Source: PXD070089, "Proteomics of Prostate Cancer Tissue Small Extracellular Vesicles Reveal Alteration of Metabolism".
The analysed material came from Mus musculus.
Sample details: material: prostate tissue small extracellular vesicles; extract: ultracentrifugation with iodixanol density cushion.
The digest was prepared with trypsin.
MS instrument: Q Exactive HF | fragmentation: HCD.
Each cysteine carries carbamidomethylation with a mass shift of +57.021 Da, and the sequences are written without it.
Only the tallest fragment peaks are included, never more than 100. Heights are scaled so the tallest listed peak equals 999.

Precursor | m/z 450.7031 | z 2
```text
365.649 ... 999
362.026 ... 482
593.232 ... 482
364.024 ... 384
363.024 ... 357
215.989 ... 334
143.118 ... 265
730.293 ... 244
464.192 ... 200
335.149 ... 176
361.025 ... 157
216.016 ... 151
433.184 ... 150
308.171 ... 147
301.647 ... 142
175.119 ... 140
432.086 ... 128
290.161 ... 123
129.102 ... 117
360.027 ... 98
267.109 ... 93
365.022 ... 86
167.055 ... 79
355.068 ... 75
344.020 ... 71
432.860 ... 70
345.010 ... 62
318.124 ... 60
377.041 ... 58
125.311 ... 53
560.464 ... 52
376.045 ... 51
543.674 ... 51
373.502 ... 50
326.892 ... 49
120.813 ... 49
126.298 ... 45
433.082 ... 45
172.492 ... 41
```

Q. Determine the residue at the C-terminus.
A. Arginine (R)

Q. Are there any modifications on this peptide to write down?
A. No, there is none to report.

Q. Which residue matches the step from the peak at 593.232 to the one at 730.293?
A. gap=137.061; residue=histidine (H); residue mass=137.059

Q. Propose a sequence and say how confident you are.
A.
1. GIHEECR - firm

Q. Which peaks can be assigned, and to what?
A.
| m/z | ion |
|---|---|
| 365.649 | y5²⁺ |
| 593.232 | y4 |
| 143.118 | a2 |
| 730.293 | y5 |
| 464.192 | y3 |
| 335.149 | y2 |
| 308.171 | b3 |
| 175.119 | y1 |
| 290.161 | b3-H2O |
| 267.109 | int HE |
| 318.124 | y2-NH3 |

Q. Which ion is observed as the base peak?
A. The peak at m/z 365.649 belongs to y5²⁺, i.e. the last 5 residues (HEECR), charge 2+.

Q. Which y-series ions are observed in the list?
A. y1, y2, y3, y4 and y5.

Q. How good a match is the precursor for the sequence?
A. We calculate m/z 450.7033, so the error is -0.3 ppm.

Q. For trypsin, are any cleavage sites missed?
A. Missed cleavages: none.